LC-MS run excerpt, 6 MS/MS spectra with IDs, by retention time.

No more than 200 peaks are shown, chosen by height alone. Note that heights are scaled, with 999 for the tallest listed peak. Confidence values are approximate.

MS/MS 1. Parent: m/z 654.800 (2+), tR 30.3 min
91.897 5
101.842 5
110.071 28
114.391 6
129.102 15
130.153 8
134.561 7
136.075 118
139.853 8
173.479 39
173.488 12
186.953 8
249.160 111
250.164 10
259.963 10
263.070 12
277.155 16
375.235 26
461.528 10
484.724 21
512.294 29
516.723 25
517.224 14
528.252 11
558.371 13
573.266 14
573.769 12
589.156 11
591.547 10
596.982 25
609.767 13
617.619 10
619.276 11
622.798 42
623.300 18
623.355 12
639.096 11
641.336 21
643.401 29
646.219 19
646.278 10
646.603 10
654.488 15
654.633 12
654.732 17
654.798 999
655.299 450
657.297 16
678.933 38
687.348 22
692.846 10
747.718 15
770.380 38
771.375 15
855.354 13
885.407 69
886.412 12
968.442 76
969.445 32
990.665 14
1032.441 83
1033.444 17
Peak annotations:
- y3+ +SRL, 375.235
- y4+ +H, 512.294
- y5+ +E, 641.336
- y6+ +E, 770.380
- y7+ +D, 885.407
- y8+ +M[+15.9949], 1032.441
- y8++, 516.723
- y9++ +I, 573.266
- b2+ +YI, 277.155
- y8-CH4SO+, 968.442
- y8-CH4SO++, 484.724
- a2+, 249.160
- prec-CH4SO++, 622.798
- prec-NH3++, 646.278
- prec++, 654.798
- int(M[+15.9949]D), 263.070
- imm H, 110.071
- imm Y, 136.075
- a2+ M+1, 250.164
- y8++ M+1, 517.224
- y9++ M+1, 573.769
- prec-CH4SO++ M+1, 623.300
- prec++ M+1, 655.299
- y7+ M+1, 886.412
- y8-CH4SO+ M+1, 969.445
- y8+ M+1, 1033.444
Possible sequences:
1) YIM[+15.9949]DEEHSRL | 0.99
Mods: oxidation on M3 | Cleavages seen: 7 of 9 | Organism: Homo sapiens

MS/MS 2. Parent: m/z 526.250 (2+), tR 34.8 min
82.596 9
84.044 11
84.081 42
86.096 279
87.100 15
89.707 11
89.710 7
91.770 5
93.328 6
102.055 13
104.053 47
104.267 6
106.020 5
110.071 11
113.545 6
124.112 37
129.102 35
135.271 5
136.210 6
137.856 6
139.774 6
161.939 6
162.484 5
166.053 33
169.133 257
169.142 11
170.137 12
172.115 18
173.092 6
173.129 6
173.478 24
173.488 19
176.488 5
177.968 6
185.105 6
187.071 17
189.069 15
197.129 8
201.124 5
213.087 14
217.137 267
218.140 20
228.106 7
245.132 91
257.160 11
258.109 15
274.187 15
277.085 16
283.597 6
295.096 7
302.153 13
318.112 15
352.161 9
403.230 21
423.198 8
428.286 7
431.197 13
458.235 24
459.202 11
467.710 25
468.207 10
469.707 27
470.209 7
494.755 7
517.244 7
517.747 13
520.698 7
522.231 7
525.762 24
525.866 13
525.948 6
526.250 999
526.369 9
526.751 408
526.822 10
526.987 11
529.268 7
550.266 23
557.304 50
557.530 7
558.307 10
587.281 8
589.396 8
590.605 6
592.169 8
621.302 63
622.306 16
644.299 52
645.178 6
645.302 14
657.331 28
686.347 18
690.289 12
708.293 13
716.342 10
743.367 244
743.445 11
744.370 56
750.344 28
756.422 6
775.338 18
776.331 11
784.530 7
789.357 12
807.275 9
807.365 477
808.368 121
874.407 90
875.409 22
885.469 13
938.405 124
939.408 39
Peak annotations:
- y2+ +RV, 274.187
- y3+ +E, 403.230
- y4+ +M[+15.9949], 550.266
- y5+ +A, 621.302
- y6+ +E, 750.344
- y7+ +G, 807.365
- y8+ +M, 938.405
- y8++, 469.707
- b2+ +IM, 245.132
- b3+ +G, 302.153
- b4+ +E, 431.197
- b8++, 467.710
- y2-NH3+, 257.160
- y5-CH4SO+, 557.304
- y6-CH4SO+, 686.347
- y7-CH4SO+, 743.367
- y7-H2O+, 789.357
- y8-CH4SO+, 874.407
- a2+, 217.137
- prec-H2O++, 517.244
- prec++, 526.250
- int(GE), 187.071
- int(MG), 189.069
- int(GEA), 258.109
- int(M[+15.9949]E), 277.085
- int(MGE), 318.112
- imm E-H2O, 84.044
- imm L/I, 86.096
- imm E, 102.055
- imm M, 104.053
- imm L/I M+1, 87.100
- a2+ M+1, 218.140
- b8++ M+1, 468.207
- y8++ M+1, 470.209
- prec++ M+1, 526.751
- y5-CH4SO+ M+1, 558.307
- y5+ M+1, 622.306
- y7-CH4SO+ M+1, 744.370
- y7+ M+1, 808.368
- y8-CH4SO+ M+1, 875.409
- y8+ M+1, 939.408
Possible sequences:
1) IMGEAM[+15.9949]ERV | 0.99
Mods: oxidation on M6 | Cleavages seen: 8 of 8 | Organism: Homo sapiens

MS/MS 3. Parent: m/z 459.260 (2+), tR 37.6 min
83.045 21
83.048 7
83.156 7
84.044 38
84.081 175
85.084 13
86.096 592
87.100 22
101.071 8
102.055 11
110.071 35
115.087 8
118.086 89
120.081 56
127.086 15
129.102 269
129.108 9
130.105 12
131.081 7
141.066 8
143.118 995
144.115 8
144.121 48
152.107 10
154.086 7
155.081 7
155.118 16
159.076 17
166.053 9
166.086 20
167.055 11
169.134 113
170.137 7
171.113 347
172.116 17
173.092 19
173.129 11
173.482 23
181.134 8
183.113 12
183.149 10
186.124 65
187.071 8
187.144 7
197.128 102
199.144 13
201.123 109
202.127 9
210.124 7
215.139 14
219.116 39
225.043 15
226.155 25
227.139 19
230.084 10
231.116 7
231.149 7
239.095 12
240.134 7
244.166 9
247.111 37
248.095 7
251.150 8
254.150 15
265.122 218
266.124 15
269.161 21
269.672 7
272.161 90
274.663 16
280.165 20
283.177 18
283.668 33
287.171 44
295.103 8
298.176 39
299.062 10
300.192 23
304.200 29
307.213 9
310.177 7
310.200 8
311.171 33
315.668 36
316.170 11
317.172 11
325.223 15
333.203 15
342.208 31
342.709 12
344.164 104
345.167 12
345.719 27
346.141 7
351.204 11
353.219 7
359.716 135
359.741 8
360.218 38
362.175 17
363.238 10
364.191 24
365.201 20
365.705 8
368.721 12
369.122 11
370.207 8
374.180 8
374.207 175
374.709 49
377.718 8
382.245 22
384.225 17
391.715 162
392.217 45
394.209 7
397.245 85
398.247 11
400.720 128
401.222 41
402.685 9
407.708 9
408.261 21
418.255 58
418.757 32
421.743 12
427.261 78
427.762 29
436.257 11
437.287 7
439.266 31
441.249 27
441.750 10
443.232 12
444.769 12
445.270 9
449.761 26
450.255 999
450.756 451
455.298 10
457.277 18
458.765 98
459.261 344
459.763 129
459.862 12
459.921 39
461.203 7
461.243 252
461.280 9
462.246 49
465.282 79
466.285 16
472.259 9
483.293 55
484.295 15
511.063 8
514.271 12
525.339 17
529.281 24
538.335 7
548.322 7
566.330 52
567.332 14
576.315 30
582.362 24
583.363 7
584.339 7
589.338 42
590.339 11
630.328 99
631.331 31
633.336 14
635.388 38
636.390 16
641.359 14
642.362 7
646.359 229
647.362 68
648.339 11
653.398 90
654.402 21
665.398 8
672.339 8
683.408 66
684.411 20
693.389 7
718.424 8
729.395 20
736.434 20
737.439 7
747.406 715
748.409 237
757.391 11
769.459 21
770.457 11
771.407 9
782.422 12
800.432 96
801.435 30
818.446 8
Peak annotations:
- y1+ +V, 118.086
- y2+ +M[+15.9949], 265.122
- y3+ +V, 364.191
- y4+ +P, 461.243
- y5+ +K, 589.338
- y6+ +G, 646.359
- y7+ +T, 747.406
- y7++, 374.207
- b2+ +GL, 171.113
- b3+ +T, 272.161
- b5+ +GK, 457.277
- b7+ +PV, 653.398
- b8+ +M[+15.9949], 800.432
- b8++, 400.720
- y2-CH4SO+, 201.123
- y2-H2O+, 247.111
- y3-CH4SO+, 300.192
- y4-CH4SO+, 397.245
- y4-H2O+, 443.232
- y5-CH4SO+, 525.339
- y6-CH4SO+, 582.362
- y7-CH4SO+, 683.408
- y7-H2O+, 729.395
- y7-CH4SO++, 342.208
- y7-H2O++, 365.201
- y8-H2O++, 421.743
- b3-H2O+, 254.150
- b4-H2O+, 311.171
- b5-H2O+, 439.266
- b7-H2O+, 635.388
- b8-CH4SO+, 736.434
- b8-H2O+, 782.422
- b8-H2O++, 391.715
- a2+, 143.118
- a3+, 244.166
- prec-CH4SO++, 427.261
- prec-H2O++, 450.255
- prec++, 459.261
- int(TG-CO), 131.081
- int(TG-H2O), 141.066
- int(TG), 159.076
- int(PV-CO), 169.134
- int(GK), 186.124
- int(LT-CO), 187.144
- int(PV), 197.128
- int(LT), 215.139
- int(KP), 226.155
- int(TGK-H2O), 269.161
- int(GKP), 283.177
- int(TGK), 287.171
- int(KPV), 325.223
- int(PVM[+15.9949]), 344.164
- int(GKPV), 382.245
- int(TGKP), 384.225
- int(KPVM[+15.9949]), 472.259
- imm K-NH3, 84.081
- imm L/I, 86.096
- imm K-NH3 M+1, 85.084
- imm L/I M+1, 87.100
- a2+ M+1, 144.121
- int(PV-CO) M+1, 170.137
- b2+ M+1, 172.116
- y2-CH4SO+ M+1, 202.127
- y2+ M+1, 266.124
- y7-CH4SO++ M+1, 342.709
- int(PVM[+15.9949]) M+1, 345.167
- y7-H2O++ M+1, 365.705
- y7++ M+1, 374.709
- b8-H2O++ M+1, 392.217
- y4-CH4SO+ M+1, 398.247
- b8++ M+1, 401.222
- prec-CH4SO++ M+1, 427.762
- prec-H2O++ M+1, 450.756
- prec++ M+1, 459.763
- y4+ M+1, 462.246
- y6-CH4SO+ M+1, 583.363
- y5+ M+1, 590.339
- b7-H2O+ M+1, 636.390
- y6+ M+1, 647.362
- b7+ M+1, 654.402
- y7-CH4SO+ M+1, 684.411
- b8-CH4SO+ M+1, 737.439
- y7+ M+1, 748.409
- b8+ M+1, 801.435
Possible sequences:
1) GLTGKPVM[+15.9949]V | 0.99
Mods: oxidation on M8 | Cleavages seen: 7 of 8 | Organism: Homo sapiens

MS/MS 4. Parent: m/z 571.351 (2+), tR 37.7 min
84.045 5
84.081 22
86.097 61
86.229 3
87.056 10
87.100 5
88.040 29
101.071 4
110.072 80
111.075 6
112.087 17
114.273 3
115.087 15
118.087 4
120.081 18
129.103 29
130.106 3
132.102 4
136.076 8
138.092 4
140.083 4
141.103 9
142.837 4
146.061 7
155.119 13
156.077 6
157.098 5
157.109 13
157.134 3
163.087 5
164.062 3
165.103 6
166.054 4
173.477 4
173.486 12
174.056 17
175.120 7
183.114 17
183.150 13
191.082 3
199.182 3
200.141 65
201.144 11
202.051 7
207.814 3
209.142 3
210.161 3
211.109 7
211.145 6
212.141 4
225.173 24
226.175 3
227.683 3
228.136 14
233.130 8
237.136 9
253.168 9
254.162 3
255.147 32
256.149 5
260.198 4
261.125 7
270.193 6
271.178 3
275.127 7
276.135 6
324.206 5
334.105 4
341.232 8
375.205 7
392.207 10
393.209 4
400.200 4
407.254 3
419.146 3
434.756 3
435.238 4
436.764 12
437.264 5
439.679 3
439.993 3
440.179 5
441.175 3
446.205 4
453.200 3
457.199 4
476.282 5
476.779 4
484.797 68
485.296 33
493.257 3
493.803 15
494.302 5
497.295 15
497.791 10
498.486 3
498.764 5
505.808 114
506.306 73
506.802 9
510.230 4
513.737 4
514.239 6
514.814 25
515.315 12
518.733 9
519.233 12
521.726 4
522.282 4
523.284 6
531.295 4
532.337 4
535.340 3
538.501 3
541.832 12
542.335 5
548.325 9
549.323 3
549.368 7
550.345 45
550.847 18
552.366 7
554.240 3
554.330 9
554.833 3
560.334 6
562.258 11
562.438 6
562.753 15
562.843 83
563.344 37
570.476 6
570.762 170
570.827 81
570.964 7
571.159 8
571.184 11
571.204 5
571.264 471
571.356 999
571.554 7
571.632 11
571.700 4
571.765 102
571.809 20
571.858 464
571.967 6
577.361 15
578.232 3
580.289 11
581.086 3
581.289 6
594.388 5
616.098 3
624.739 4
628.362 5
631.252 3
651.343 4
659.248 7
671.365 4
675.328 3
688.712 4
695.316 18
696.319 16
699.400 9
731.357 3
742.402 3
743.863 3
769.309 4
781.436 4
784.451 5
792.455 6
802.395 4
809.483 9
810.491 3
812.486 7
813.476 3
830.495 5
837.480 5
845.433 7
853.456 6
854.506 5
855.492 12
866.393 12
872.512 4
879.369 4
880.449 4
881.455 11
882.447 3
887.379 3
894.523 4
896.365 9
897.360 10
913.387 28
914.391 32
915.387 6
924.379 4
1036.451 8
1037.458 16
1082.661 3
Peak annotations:
- y1+ +L, 132.102
- y4+ +PYR, 548.325
- y7+ +APR, 872.512
- y7++, 436.764
- b2+ +RI, 270.193
- b3+ +A, 341.232
- b5+ +PR, 594.388
- b7+ +PY, 854.506
- b8++ +R, 505.808
- y2-NH3+, 271.178
- y4-NH3+, 531.295
- y6-NH3+, 784.451
- y7-NH3+, 855.492
- b2-NH3+, 253.168
- b3-NH3+, 324.206
- b5-NH3+, 577.361
- b7-NH3+, 837.480
- b8-NH3++, 497.295
- prec-NH3++, 562.843
- prec++, 571.356
- imm L/I, 86.097
- imm R-NH3, 112.087
- imm Y, 136.076
- imm L/I M+1, 87.100
- y7++ M+1, 437.264
- b8++ M+1, 506.306
- y4+ M+1, 549.323
- prec-NH3++ M+1, 563.344
Possible sequences:
1) RIAPRPYRL | 0.98
Mods: none | Cleavages seen: 5 of 8 | Organism: Homo sapiens

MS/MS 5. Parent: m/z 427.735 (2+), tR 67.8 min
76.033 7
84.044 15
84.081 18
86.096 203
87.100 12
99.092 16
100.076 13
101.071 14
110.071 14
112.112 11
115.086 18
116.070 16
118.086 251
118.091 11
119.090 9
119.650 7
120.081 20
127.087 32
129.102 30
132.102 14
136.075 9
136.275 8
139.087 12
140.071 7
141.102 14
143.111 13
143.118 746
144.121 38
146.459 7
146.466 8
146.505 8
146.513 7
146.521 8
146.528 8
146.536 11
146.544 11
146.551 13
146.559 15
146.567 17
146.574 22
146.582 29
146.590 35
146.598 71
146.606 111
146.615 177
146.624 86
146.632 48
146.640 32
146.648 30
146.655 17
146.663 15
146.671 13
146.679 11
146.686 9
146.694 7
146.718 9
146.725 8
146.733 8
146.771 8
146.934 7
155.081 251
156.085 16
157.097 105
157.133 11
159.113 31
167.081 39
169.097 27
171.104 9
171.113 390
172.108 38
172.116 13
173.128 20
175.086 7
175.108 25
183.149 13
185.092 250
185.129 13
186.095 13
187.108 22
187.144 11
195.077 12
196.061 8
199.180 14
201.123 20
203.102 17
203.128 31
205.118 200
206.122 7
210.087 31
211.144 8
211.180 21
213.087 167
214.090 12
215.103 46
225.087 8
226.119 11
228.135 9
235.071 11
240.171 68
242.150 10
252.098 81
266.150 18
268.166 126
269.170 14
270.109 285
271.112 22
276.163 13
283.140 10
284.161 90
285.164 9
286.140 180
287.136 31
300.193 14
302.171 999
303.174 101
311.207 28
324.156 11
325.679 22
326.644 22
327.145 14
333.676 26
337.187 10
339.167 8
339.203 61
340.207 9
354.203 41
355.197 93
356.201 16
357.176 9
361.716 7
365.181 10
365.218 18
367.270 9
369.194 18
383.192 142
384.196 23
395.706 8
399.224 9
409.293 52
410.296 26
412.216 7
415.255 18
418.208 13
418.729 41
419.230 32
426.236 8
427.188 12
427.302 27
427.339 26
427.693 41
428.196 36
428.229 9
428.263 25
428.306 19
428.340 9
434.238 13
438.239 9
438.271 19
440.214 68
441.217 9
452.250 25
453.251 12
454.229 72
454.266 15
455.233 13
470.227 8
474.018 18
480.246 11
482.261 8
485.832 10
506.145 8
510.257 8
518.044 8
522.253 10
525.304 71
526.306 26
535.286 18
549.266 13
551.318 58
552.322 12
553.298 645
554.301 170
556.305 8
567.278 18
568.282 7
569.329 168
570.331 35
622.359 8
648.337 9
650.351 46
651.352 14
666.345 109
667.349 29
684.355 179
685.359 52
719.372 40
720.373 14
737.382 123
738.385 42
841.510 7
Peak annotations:
- y1+ +V, 118.086
- y2+ +S, 205.118
- y3+ +P, 302.171
- y4+ +L, 415.255
- y6+ +PG, 569.329
- y7+ +D, 684.355
- b2+ +AV, 171.113
- b3+ +D, 286.140
- b4+ +P, 383.192
- b5+ +G, 440.214
- b6+ +L, 553.298
- b7+ +P, 650.351
- b8+ +S, 737.382
- y1-H2O+, 100.076
- y2-H2O+, 187.108
- y3-H2O+, 284.161
- y5-H2O+, 454.266
- y6-H2O+, 551.318
- y7-H2O+, 666.345
- b4-H2O+, 365.181
- b6-H2O+, 535.286
- b8-H2O+, 719.372
- a2+, 143.118
- a4+, 355.197
- a5+, 412.216
- a6+, 525.304
- a7+, 622.359
- prec-H2O++, 418.729
- int(PG-CO), 127.087
- int(PG), 155.081
- int(PS-CO), 157.097
- int(PS-H2O), 167.081
- int(LP-CO), 183.149
- int(PS), 185.092
- int(LP), 211.144
- int(DP), 213.087
- int(VD), 215.103
- int(PGL), 268.166
- int(DPG), 270.109
- int(PGLP), 365.218
- int(PGLPS), 452.250
- imm L/I, 86.096
- imm L/I M+1, 87.100
- y1+ M+1, 119.090
- a2+ M+1, 144.121
- int(PG) M+1, 156.085
- b2+ M+1, 172.116
- int(PS) M+1, 186.095
- y2+ M+1, 206.122
- int(DP) M+1, 214.090
- int(PGL) M+1, 269.170
- int(DPG) M+1, 271.112
- y3-H2O+ M+1, 285.164
- y3+ M+1, 303.174
- a4+ M+1, 356.201
- b4+ M+1, 384.196
- prec-H2O++ M+1, 419.230
- b5+ M+1, 441.217
- int(PGLPS) M+1, 453.251
- a6+ M+1, 526.306
- y6-H2O+ M+1, 552.322
- b6+ M+1, 554.301
- y6+ M+1, 570.331
- b7+ M+1, 651.352
- y7-H2O+ M+1, 667.349
- y7+ M+1, 685.359
- b8-H2O+ M+1, 720.373
- b8+ M+1, 738.385
Possible sequences:
1) AVDPGLPSV | 0.99
Mods: none | Cleavages seen: 7 of 8 | Organism: Homo sapiens

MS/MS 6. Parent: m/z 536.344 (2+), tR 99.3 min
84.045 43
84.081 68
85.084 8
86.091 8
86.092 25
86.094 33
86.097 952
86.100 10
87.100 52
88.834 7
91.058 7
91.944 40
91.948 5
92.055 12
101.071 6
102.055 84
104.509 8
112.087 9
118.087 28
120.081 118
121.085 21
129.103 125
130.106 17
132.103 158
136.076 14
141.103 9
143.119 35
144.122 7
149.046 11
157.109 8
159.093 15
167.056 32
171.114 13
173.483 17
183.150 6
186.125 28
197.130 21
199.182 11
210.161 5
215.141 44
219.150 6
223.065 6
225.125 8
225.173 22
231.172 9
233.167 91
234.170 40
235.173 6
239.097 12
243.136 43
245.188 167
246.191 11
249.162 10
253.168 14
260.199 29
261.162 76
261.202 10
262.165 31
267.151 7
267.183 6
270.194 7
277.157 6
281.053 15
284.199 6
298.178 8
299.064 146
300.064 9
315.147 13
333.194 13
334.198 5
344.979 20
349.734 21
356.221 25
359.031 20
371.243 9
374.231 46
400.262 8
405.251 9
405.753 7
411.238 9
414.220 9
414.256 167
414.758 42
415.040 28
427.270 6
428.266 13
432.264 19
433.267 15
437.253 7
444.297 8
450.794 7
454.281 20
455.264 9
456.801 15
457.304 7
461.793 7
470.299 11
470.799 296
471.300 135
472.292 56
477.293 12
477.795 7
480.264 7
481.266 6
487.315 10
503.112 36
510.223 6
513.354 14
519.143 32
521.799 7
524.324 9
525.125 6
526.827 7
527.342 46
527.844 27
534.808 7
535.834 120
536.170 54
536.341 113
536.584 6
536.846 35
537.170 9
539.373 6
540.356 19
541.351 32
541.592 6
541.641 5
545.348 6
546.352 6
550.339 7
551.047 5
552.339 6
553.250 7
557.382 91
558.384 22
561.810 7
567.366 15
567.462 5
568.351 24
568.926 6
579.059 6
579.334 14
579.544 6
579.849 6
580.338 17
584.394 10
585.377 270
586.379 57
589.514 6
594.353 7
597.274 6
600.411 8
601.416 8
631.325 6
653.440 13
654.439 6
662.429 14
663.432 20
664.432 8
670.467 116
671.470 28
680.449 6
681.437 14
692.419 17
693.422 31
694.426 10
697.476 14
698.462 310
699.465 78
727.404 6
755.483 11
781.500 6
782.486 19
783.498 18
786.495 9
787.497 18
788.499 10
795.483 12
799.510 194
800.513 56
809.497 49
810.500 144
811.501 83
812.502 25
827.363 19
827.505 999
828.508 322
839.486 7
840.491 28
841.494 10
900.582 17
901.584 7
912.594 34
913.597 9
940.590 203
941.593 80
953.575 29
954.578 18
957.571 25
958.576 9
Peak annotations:
- y1+ +L, 132.103
- y2+ +L, 245.188
- y3+ +E, 374.231
- y4+ +I, 487.315
- b2+ +RL, 270.194
- b3+ +T, 371.243
- b4+ +T, 472.292
- b5+ +L, 585.377
- b6+ +I, 698.462
- b6++, 349.734
- b7+ +E, 827.505
- b7++, 414.256
- b8+ +L, 940.590
- b8++, 470.799
- y3-H2O+, 356.221
- b2-NH3+, 253.168
- b4-H2O+, 454.281
- b4-NH3+, 455.264
- b5-H2O+, 567.366
- b5-NH3+, 568.351
- b6-H2O+, 680.449
- b6-NH3+, 681.437
- b7-H2O+, 809.497
- b7-H2O++, 405.251
- b8-H2O++, 461.793
- a4+, 444.297
- a5+, 557.382
- a6+, 670.467
- a7+, 799.510
- a8+, 912.594
- prec-H2O++, 527.342
- int(LT-H2O), 197.130
- int(LT), 215.141
- int(IE-H2O), 225.125
- int(IE), 243.136
- imm E-H2O, 84.045
- imm L/I, 86.097
- imm E, 102.055
- imm R-NH3, 112.087
- imm L/I M+1, 87.100
- y2+ M+1, 246.191
- b7-H2O++ M+1, 405.753
- b7++ M+1, 414.758
- b8++ M+1, 471.300
- prec-H2O++ M+1, 527.844
- a5+ M+1, 558.384
- b5+ M+1, 586.379
- a6+ M+1, 671.470
- b6+ M+1, 699.465
- a7+ M+1, 800.513
- b7+ M+1, 828.508
- a8+ M+1, 913.597
- b8+ M+1, 941.593
Possible sequences:
1) RLTTLIELL | 0.99
Mods: none | Cleavages seen: 7 of 8 | Organism: Homo sapiens

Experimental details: Derived from Homo sapiens. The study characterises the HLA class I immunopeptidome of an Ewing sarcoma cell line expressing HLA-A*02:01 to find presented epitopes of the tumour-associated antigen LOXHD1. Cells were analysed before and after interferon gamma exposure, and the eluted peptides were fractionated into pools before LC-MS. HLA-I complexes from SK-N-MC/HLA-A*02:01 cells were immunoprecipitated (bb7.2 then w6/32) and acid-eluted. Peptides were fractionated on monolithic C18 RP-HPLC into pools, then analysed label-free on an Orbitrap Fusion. Conditions of this sample: run type: fraction series; strain: SK-N-MC expressing HLA-A*02:01; material: cells; health: Ewing sarcoma; treatment: interferon gamma; dose: 100 IU/mL; time: 24 h; extract: HLA class I peptides (bb7.2 immunoprecipitation); fraction: 7. These are peptides measured without any protease digest. How were the spectra acquired? On Orbitrap Fusion, using HCD.